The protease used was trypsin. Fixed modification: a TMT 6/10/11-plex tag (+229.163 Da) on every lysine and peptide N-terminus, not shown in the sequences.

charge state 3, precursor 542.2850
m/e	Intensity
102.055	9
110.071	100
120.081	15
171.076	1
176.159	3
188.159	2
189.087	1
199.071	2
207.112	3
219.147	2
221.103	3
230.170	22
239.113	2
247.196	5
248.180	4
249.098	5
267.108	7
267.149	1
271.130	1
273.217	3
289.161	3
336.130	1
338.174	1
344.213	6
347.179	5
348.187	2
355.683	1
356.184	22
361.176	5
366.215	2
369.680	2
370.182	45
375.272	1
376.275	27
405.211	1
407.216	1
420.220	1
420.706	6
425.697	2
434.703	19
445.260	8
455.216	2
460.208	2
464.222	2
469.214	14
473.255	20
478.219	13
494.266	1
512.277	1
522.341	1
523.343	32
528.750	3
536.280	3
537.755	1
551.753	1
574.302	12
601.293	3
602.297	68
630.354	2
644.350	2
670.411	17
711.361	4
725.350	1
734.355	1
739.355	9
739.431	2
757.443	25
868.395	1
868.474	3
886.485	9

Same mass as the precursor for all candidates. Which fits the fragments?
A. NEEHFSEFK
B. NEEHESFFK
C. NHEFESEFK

The peptide is NEEHESFFK (B).

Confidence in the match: near certain, 99%
Fragment assignments:
- 102.055: imm E
- 110.071: imm H
- 120.081: imm F
- 230.170: intact tag
- 239.113: internal EH-CO
- 249.098: internal EH-H2O
- 267.108: internal EH
- 344.213: b1
- 361.176: b4-H2O++
- 370.182: b4++
- 376.275: y1
- 425.697: b5-H2O++
- 434.703: b5++
- 445.260: a2
- 469.214: b6-H2O++
- 473.255: b2
- 478.219: b6++
- 512.277: y6++
- 523.343: y2
- 536.280: p-H2O+++
- 551.753: b7++
- 574.302: a3
- 602.297: b3
- 670.411: y3
- 711.361: a4
- 739.355: b4
- 739.431: y4-H2O
- 757.443: y4
- 868.395: b5
- 868.474: y5-H2O
- 886.485: y5